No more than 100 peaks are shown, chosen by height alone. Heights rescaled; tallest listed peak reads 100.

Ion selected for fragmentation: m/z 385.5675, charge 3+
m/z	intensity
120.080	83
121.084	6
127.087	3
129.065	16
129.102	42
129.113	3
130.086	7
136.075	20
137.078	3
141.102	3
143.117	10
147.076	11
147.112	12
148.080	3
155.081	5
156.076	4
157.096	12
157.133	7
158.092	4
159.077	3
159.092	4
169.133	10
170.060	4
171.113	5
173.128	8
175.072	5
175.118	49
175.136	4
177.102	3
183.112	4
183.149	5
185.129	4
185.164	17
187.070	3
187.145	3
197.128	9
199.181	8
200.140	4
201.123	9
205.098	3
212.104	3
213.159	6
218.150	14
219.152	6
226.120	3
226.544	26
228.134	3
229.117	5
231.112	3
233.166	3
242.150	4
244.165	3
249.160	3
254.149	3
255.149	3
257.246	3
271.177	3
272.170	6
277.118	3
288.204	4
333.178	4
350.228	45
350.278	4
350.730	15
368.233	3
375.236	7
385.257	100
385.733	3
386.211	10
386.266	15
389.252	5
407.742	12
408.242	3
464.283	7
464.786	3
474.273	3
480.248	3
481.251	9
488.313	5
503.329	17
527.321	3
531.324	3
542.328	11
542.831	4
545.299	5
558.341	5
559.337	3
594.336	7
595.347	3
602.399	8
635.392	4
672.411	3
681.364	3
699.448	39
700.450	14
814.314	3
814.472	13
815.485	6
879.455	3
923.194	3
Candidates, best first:
1) AGVIDPVKVTR	99%
Modified residues: none | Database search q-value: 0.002 | Measured neutral mass: 1153.681 Da | Order taken from the database: V9-T10
Marked peaks:
y1+	175.118
y3+	375.236
y4+	503.329
y5+	602.399
y6+	699.448
y6++	350.228
y7+	814.472
y7++	407.742
y8++	464.283
y10++	542.328
b2+	129.065
b3+	228.134
y1-NH3+	158.092
a3+	200.140
immonium R	129.113
y6++ isotope	350.730
y7++ isotope	408.242
y8++ isotope	464.786
y10++ isotope	542.831
y6+ isotope	700.450

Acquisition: The proteins had been digested by trypsin. The spectra were recorded on Orbitrap Exploris 480.